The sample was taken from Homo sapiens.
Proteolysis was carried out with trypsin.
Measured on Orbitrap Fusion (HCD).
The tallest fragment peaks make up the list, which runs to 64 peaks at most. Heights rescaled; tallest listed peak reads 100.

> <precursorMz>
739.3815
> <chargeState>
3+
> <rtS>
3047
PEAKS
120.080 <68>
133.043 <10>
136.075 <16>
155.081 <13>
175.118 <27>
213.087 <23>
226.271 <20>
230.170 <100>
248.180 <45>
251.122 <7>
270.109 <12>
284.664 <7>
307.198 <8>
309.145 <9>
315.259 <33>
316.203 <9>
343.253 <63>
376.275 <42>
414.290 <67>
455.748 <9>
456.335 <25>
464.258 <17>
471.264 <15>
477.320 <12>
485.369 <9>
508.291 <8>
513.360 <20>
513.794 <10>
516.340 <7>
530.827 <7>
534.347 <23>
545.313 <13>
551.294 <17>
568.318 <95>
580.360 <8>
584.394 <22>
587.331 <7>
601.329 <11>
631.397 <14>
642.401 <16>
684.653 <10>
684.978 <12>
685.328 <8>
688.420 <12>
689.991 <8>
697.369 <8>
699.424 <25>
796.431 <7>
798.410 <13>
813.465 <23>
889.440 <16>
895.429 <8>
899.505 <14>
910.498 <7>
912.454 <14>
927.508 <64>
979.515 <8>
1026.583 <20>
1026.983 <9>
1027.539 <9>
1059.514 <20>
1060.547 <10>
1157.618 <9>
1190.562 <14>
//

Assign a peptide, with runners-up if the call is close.
[+229.1629]-LLQDNNVMFNTEPPAGAR (prob. 0.99)

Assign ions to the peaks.
Imm-F 120.08
y1 175.12
tag ion 230.17
y6(2+) 284.66
a1 315.26
b1 343.25
b2 456.34
y5 471.26
y6-NH3 551.29
y6 568.32
b3 584.39
y7 697.37
b4 699.42
b5-NH3 796.43
y8 798.41
b5 813.47
y9-NH3 895.43
y9 912.45
b6 927.51
b7 1026.58
y10 1059.51
b8 1157.62
y11 1190.56